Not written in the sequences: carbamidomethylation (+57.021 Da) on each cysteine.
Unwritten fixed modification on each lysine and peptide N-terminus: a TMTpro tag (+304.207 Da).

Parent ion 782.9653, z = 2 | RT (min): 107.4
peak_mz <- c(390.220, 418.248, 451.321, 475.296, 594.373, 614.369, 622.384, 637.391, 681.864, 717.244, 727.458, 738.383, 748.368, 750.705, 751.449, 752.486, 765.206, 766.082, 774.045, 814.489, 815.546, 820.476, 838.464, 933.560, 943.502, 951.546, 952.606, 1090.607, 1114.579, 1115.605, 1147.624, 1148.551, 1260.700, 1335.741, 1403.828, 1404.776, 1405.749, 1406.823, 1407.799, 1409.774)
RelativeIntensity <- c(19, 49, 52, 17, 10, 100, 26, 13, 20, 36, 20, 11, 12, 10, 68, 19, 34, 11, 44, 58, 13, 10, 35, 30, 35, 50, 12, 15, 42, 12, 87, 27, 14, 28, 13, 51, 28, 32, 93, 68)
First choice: LGFESIYK, probability 99%
Calculated monoisotopic mass: 1563.9158 Da
Precursor error: +0.2 ppm
Share of listed intensity explained: 48%
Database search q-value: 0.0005
Species: Homo sapiens
Order not shown by the fragments: none
Peak identities: 451.321 is y1, 614.369 is y2, 727.458 is y3, 814.489 is y4, 943.502 is y5, 1090.607 is y6, 1147.624 is y7, 622.384 is b3, 751.449 is b4, 838.464 is b5, 951.546 is b6, 1114.579 is b7, 820.476 is b5-18, 933.560 is b6-18, 594.373 is a3

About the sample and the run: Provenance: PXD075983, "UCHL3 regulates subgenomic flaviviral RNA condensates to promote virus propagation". The sample comes from Homo sapiens. Sample conditions: strain: HEK293; material: streptavidin pulldown of cell lysate; extract: biotinylated proteins (BASU proximity labelling, streptavidin enrichment); mixed conditions: ZIKV sfRNA-BoxB or control RNA motif, Zika virus or mock infection. Enzyme: trypsin. Setup: Q Exactive HF, CID.